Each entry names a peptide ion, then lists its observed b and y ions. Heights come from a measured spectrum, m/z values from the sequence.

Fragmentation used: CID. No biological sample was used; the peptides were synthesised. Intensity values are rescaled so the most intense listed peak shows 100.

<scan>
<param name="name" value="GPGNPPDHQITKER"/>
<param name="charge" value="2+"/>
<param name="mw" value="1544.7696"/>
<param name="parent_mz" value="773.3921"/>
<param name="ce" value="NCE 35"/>
<productMz>610.823 911.506 696.355 1220.638 667.844 635.278 1123.585 326.146 533.304 744.881 1013.480 646.388 1026.533 562.296 900.396 1371.665 432.257 1242.623 1114.528 513.770 456.257 304.162 1391.703 423.199 686.336 1334.681 520.251 621.815 774.447 507.244</productMz>
<y>100 41 30 26 18 15 11 6 5 4 4 4 3 2 2 2 2 2 1 1 1 1 1 1 1 1 1 1 1 1</y>
<label>"y10(2+)" "y7" "y12(2+)" "y10" "y11(2+)" "b7" "y9" "b4" "y4" "y13(2+)" "b10" "y5" "y8" "y9(2+)" "b9" "b13" "y3" "b12" "b11" "y8(2+)" "y7(2+)" "y2" "y12" "b5" "b13(2+)" "y11" "b6" "b12(2+)" "y6" "b10(2+)"</label>
</scan>

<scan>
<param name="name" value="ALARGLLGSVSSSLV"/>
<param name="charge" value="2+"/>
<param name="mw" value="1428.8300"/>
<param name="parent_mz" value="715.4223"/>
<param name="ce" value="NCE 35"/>
<productMz>582.372 938.578 591.335 656.883 695.456 600.341 1199.674 1025.610 839.510 1112.642 848.472 513.309 492.266 735.388 752.478 623.362 469.288 469.793 556.825 412.267 231.170 678.367 405.234 318.202 1018.578 1245.716 1174.679 1312.758 961.556 587.843 256.166 348.232 420.259</productMz>
<y>100 71 62 62 56 40 24 21 17 17 17 17 16 13 11 7 6 6 5 5 5 4 4 3 2 2 2 1 1 1 1 1 1</y>
<label>"b6" "b10" "y6" "b14(2+)" "b7" "b13(2+)" "b13" "b11" "b9" "b12" "y9" "b11(2+)" "y5" "y8" "b8" "y13(2+)" "b5" "b10(2+)" "b12(2+)" "b4" "y2" "y7" "y4" "y3" "y11" "y13" "y12" "b14" "y10" "y12(2+)" "b3" "b7(2+)" "b9(2+)"</label>
</scan>

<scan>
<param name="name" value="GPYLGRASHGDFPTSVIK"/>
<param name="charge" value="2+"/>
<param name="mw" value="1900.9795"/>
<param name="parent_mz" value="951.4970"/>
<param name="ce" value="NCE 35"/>
<productMz>1111.528 791.466 878.444 821.902 1258.596 1258.643 922.986 939.480 996.501 906.493 644.352 644.398 772.368 792.928 802.421 874.460 963.515 728.852 678.328 1187.605 629.802 629.825 1100.573 715.389 1642.797 1355.649 736.386 556.268 1471.765 470.243 446.297 547.345 1456.697 359.265 488.250 1755.881 1747.913 1584.849 594.306 1414.744 318.145 431.229</productMz>
<y>100 60 57 46 41 41 21 21 21 18 15 15 11 11 10 8 7 7 6 5 5 5 4 4 4 4 4 3 3 3 3 3 2 2 2 2 1 1 1 1 1 1</y>
<label>"b11" "y7" "b17(2+)" "b16(2+)" "b12" "y12" "y17(2+)" "b9" "b10" "y8" "b6" "y6" "b15(2+)" "y15(2+)" "b8" "y16(2+)" "y9" "b14(2+)" "b13(2+)" "y11" "b12(2+)" "y12(2+)" "y10" "b7" "b16" "b13" "y14(2+)" "b11(2+)" "y14" "b9(2+)" "y4" "y5" "b14" "y3" "b5" "b17" "y16" "y15" "y11(2+)" "y13" "b3" "b4"</label>
</scan>

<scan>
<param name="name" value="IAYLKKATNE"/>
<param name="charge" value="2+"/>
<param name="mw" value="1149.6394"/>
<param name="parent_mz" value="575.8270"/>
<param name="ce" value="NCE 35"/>
<productMz>483.766 519.285 690.378 803.462 348.192 966.525 562.283 502.300 185.128 889.551 788.503 461.276 262.103 402.235 717.466 1037.563 434.188 363.151 445.279 345.693 589.371 1003.594 394.755 359.237</productMz>
<y>100 54 37 25 22 20 19 8 7 6 6 5 5 4 3 2 2 2 2 1 1 1 1 1</y>
<label>"y8(2+)" "y9(2+)" "y6" "y7" "b3" "y8" "y5" "b9(2+)" "b2" "b8" "b7" "b4" "y2" "y7(2+)" "b6" "y9" "y4" "y3" "b8(2+)" "y6(2+)" "b5" "b9" "b7(2+)" "b6(2+)"</label>
</scan>

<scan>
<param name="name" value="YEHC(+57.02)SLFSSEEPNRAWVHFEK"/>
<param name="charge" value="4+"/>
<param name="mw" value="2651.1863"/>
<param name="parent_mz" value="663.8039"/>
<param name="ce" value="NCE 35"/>
<productMz>858.410 642.336 814.894 931.945 572.609 771.378 621.632 790.319 787.367 706.857 937.387 469.197 836.034 560.283 603.262 1024.419 677.235 685.272 395.663 396.209 620.751 423.219 423.224 741.681 556.229 743.997 830.382 458.737 293.113 512.713 845.430 593.809 430.172 514.588 330.179 997.429 1111.451 916.468 1046.963 733.798 988.487 471.574 276.155 280.645 1240.494 1115.492 295.605 358.194 282.482 1369.536 339.121 212.116 1180.547 306.161 1245.069 1186.612 1466.589 215.590 665.288</productMz>
<y>100 80 57 41 40 39 29 26 23 22 20 11 9 8 8 7 6 6 6 6 6 5 5 5 4 4 4 4 3 3 3 3 3 2 2 2 2 2 2 1 1 1 1 1 1 1 1 1 1 1 1 1 1 1 1 1 1 1 1</y>
<label>"y14(2+)" "y10(2+)" "y13(2+)" "y15(2+)" "y14(3+)" "y12(2+)" "y15(3+)" "b6" "y19(3+)" "y11(2+)" "b7" "b7(2+)" "b20(3+)" "y4" "b15(3+)" "b8" "b5" "b11(2+)" "b6(2+)" "y9(3+)" "b10(2+)" "y6(2+)" "y3" "y18(3+)" "b9(2+)" "b18(3+)" "y20(3+)" "y7(2+)" "b2" "b8(2+)" "y6" "y9(2+)" "b3" "y12(3+)" "y5(2+)" "b16(2+)" "b9" "y7" "b17(2+)" "b12(2+)" "y16(2+)" "y11(3+)" "y2" "y4(2+)" "b10" "b18(2+)" "b4(2+)" "y8(3+)" "y6(3+)" "b11" "b5(2+)" "y3(2+)" "y19(2+)" "y7(3+)" "y20(2+)" "y9" "b12" "b3(2+)" "b16(3+)"</label>
</scan>